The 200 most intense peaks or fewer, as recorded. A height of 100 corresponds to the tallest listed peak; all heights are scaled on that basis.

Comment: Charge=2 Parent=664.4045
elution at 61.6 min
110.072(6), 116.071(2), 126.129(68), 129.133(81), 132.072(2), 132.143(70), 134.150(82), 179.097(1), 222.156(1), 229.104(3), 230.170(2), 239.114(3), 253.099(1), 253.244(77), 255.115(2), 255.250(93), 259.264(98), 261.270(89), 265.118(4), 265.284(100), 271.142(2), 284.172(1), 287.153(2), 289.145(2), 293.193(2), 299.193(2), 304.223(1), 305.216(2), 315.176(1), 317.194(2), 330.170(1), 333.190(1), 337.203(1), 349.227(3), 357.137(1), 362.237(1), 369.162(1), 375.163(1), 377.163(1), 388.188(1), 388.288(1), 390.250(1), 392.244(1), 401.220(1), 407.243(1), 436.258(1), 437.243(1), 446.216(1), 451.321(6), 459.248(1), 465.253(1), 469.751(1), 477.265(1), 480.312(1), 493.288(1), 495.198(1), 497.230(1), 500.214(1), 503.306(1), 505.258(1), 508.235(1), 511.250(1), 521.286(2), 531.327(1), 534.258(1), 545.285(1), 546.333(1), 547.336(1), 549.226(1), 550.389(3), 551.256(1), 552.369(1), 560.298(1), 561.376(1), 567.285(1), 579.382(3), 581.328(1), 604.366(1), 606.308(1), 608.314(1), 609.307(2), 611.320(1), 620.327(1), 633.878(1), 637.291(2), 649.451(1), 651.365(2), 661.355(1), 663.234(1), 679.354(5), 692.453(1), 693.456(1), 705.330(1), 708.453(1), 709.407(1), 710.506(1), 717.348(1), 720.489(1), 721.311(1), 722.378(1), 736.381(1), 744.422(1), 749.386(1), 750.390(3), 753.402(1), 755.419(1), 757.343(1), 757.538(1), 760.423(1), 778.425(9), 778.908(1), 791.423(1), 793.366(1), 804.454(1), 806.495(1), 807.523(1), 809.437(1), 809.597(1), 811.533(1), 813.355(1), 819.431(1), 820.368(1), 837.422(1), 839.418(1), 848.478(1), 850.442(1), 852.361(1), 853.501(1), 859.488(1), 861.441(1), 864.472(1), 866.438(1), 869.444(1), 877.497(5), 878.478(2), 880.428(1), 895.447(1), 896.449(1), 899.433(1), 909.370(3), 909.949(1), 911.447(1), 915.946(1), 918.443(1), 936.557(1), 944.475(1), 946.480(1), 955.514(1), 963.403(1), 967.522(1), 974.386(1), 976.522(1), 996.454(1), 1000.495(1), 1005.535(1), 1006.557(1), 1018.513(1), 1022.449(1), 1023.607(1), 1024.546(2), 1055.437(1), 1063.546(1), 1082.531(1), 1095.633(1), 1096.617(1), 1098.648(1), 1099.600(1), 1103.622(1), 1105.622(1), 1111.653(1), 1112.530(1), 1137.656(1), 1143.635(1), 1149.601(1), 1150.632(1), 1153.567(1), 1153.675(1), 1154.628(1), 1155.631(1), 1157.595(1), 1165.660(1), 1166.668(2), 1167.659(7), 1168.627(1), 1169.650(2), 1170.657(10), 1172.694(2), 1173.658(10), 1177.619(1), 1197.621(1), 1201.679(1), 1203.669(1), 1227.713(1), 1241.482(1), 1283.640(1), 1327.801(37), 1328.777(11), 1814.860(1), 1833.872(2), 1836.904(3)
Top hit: [+304.2071]-SESAVVK[+304.2071]
Match probability: 0.75
Other possibilities: something unlisted (confidence 0.25)
Neutral mass: 1326.794 Da
Assigned peaks:
* 126.129 = tag reporter
* 129.133 = tag reporter
* 132.143 = tag reporter
* 134.150 = tag reporter
* 392.244 = b1
* 451.321 = y1
* 493.288 = a2
* 521.286 = b2
* 550.389 = y2
* 608.314 = b3
* 649.451 = y3
* 651.365 = a4
* 661.355 = b4-18
* 679.354 = b4
* 720.489 = y4
* 760.423 = b5-18
* 778.425 = b5
* 807.523 = y5
* 859.488 = b6-18
* 877.497 = b6
* 936.557 = y6
* 1327.801 = parent

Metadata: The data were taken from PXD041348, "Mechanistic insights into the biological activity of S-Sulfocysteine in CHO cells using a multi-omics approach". Taxon: Cricetulus griseus. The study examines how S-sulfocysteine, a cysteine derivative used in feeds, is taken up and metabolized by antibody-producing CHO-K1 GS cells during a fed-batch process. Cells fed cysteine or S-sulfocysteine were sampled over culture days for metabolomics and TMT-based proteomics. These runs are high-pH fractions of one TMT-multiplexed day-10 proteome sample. Sample conditions: run type: fraction series; strain: CHO-K1 GS; material: cells; extract: tryptic peptides, high pH reversed-phase fraction; fraction: fraction 2. Digest: trypsin. What were the spectra measured on? timsTOF Pro.